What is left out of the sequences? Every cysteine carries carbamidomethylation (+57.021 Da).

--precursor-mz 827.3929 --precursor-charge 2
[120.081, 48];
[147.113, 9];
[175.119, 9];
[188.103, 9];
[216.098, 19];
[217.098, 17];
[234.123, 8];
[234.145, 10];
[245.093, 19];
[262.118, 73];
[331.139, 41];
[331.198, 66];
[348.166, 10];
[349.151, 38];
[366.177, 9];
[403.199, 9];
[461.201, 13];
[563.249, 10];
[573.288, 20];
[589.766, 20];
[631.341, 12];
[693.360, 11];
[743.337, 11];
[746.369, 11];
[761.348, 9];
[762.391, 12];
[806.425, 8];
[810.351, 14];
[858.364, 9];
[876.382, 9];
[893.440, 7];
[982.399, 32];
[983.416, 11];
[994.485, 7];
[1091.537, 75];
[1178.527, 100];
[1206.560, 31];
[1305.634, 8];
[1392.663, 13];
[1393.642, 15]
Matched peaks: 147.113 y1+, 234.145 y2+, 331.198 y3+, 631.341 y6+, 746.369 y7+, 893.440 y8+, 994.485 y9+, 1091.537 y10+, 1206.560 y11+, 1305.634 y12+, 1392.663 y13+, 262.118 b2+, 349.151 b3+, 563.249 b5+, 761.348 b7+, 245.093 b2-NH3+, 331.139 b3-H2O+, 743.337 b7-H2O+, 234.123 a2+, 461.201 internal-DPTF, 120.081 F immonium
Possible identities:
#1 FNSVDPTFDNSVPSK: 0.99
Mods: none
Theoretical neutral mass: 1652.7682 Da
Matched intensity: 60%
Cleavages seen: 11 of 14
Protein: DnaJ homolog subfamily C member 2 (DNAJC2, Q99543)
Residues: 157-171
Protein's organism: Homo sapiens

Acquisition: Sample organism: Homo sapiens. Recorded for this sample: run type: fraction series; strain: Hep3B; material: cells; health: hepatocellular carcinoma; method: Q Exactive, data-dependent LC-MS/MS; fraction: fraction 1. Fragmentation used: HCD.